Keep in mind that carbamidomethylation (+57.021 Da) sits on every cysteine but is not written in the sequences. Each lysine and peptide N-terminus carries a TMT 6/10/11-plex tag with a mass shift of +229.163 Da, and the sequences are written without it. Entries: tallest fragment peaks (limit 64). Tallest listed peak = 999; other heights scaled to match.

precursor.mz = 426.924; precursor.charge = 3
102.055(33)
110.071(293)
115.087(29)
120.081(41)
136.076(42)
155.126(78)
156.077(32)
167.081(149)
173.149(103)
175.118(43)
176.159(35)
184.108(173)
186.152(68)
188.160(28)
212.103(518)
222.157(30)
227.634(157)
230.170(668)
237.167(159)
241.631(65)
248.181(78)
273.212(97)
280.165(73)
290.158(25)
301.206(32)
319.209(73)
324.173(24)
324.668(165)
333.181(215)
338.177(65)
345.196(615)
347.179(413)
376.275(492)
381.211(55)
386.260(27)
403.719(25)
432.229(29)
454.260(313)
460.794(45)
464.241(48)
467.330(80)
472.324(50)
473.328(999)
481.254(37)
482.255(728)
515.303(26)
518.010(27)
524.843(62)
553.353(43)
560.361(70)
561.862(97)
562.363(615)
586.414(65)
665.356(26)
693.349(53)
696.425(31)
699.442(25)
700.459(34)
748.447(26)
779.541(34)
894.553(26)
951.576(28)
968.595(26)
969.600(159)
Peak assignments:
m/z 110.071: imm(H)
m/z 184.108: internal PN-CO
m/z 212.103: internal PN
m/z 230.170: intact tag
m/z 237.167: y2^2
m/z 241.631: b2^2
m/z 290.158: b3^2
m/z 338.177: b4-H2O^2
m/z 345.196: b1
m/z 347.179: b4^2
m/z 376.275: y1
m/z 403.719: b5^2
m/z 454.260: a2
m/z 464.241: b2-H2O
m/z 473.328: y2
m/z 482.255: b2
m/z 586.414: y3
m/z 665.356: a4
m/z 693.349: b4
m/z 700.459: y4
Likeliest peptide: DHPNLPK (98%)
PTMs: only the fixed ones; Elemental formula: C52[13C]8H97N13[15N]2O15; Theoretical neutral mass: 1277.7498 Da; Share of listed intensity explained: 64%; Cleavages seen: 6 of 6; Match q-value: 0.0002; Precursor neutral mass: 1277.750 Da; Termini: one end was not made by the enzyme; Order taken from the database: none

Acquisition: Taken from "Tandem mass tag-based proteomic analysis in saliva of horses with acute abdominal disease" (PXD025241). The sample was obtained from Equus caballus. Saliva collected by Salivette; acetone precipitation, DTT reduction, iodoacetamide alkylation, trypsin digestion, TMT 6-plex labelling with pooled internal standard; nano-LC (UltiMate 3000 RSLCnano) with Q Exactive Plus MS/MS. Sample details: material: saliva; mixed conditions: acute abdominal disease and healthy horses with pooled internal standard. Enzyme: trypsin. Instrument for these spectra: Q Exactive Plus.